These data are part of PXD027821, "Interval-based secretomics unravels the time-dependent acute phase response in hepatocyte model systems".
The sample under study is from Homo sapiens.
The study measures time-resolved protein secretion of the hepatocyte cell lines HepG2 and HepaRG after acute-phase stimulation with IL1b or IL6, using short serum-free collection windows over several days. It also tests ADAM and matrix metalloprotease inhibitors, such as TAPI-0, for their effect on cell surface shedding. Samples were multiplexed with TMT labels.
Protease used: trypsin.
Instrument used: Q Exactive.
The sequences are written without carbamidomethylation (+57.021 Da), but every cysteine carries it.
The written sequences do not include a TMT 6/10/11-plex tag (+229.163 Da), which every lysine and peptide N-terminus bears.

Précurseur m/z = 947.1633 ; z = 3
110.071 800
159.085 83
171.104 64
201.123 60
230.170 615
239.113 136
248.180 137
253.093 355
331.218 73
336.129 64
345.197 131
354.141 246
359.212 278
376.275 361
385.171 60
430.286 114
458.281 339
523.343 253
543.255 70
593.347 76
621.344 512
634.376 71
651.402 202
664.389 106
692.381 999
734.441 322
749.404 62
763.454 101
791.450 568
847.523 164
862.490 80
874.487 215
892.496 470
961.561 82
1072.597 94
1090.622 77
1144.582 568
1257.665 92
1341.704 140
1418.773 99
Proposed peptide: EVYAVTHDLTPTEGWIM[Oxidation]QFK
Probability correct: 0.99
Calculated monoisotopic mass: 2838.4668 Da
Error: +0.4 ppm
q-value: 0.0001
Source protein: Reelin (RELN, P78509)
Residues: 2739-2758
Species: Homo sapiens
Observed mass: 2838.468 Da
Labelled peaks: 110.07 = imm H, 201.12 = VT internal, 230.17 = cleaved tag, 239.11 = TH internal, 253.09 = HD internal, 331.22 = a1, 336.13 = THD-H2O internal, 354.14 = THD internal, 359.21 = b1, 376.28 = y1, 385.17 = PTEG internal, 430.29 = a2, 458.28 = b2, 523.34 = y2, 593.35 = a3, 621.34 = b3, 634.38 = y3-NH3, 651.40 = y3, 664.39 = a4, 692.38 = b4, 734.44 = y4-CH4SO, 763.45 = a5, 791.45 = b5, 847.52 = y5-CH4SO, 874.49 = b6-H2O, 892.50 = b6, 1090.62 = y7-CH4SO, 1144.58 = b8, 1257.67 = b9